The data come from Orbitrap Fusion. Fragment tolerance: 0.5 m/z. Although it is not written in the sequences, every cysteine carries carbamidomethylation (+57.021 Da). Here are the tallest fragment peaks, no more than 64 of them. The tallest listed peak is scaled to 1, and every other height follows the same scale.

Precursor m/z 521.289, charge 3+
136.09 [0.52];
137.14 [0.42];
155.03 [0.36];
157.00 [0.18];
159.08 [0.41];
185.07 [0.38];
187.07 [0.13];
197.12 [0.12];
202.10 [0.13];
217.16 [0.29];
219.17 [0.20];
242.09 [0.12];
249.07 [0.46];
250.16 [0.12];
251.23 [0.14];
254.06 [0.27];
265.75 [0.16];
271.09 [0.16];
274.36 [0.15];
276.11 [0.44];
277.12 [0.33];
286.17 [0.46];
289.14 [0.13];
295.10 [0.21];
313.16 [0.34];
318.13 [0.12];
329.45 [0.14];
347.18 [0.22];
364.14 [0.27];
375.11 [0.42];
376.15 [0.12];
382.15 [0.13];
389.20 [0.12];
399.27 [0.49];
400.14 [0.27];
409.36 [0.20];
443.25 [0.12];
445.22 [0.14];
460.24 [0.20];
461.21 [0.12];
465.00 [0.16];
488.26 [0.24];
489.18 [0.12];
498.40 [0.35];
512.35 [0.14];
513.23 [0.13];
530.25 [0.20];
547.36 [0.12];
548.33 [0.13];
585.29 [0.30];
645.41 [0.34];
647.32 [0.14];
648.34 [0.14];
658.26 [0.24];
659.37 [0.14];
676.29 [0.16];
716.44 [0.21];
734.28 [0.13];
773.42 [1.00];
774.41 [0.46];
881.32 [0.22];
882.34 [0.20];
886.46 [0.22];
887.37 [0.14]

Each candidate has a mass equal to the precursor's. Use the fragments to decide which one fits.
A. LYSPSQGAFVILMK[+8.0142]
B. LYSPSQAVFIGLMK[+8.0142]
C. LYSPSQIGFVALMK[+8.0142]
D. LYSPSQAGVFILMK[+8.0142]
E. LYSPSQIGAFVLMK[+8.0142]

Answer: E (LYSPSQIGAFVLMK[+8.0142]).

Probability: 99%
Fragment annotation:
136.09  immonium Y
155.03  y1
249.07  a2
286.17  y2
364.14  b3
382.15  y3-NH3
399.27  y3
498.40  y4
530.25  b5-H2O
548.33  b5
645.41  y5
648.34  a6
658.26  b6-H2O
676.29  b6
716.44  y6
773.42  y7
774.41  y7 13C
886.46  y8
887.37  y8 13C